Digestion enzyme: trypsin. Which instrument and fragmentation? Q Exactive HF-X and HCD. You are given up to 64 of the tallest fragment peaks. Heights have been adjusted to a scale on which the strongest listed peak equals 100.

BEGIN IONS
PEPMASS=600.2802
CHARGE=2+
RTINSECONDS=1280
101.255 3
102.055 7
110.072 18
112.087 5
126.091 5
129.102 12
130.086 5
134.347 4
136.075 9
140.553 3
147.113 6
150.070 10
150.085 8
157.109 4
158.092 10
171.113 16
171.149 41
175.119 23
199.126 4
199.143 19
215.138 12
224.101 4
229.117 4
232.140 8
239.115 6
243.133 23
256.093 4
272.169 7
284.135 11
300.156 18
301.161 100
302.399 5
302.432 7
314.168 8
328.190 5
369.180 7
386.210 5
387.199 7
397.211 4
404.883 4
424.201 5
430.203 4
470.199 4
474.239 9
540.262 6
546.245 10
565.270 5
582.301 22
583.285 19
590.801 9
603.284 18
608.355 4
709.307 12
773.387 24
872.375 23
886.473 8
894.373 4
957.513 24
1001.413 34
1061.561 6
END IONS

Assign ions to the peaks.
imm. E (102.055) | imm. R-17 (112.087) | imm. Y (136.075) | y1-18 (157.109) | y1-17 (158.092) | a2 (171.149) | y1 (175.119) | b2 (199.143) | y2 (272.169) | b3 (328.190) | y3 (386.210) | y4 (546.245) | y5 (709.307) | y6 (872.375) | y7 (1001.413)

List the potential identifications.
VVEYYC(cam)NPR (confident, 99%)

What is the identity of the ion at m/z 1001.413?
Peak at m/z 1001.413, assigned y7: the last 7 residues (EYYCNPR), charge 1+.

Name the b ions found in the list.
b2 and b3.

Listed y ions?
y1, y2, y3, y4, y5, y6 and y7.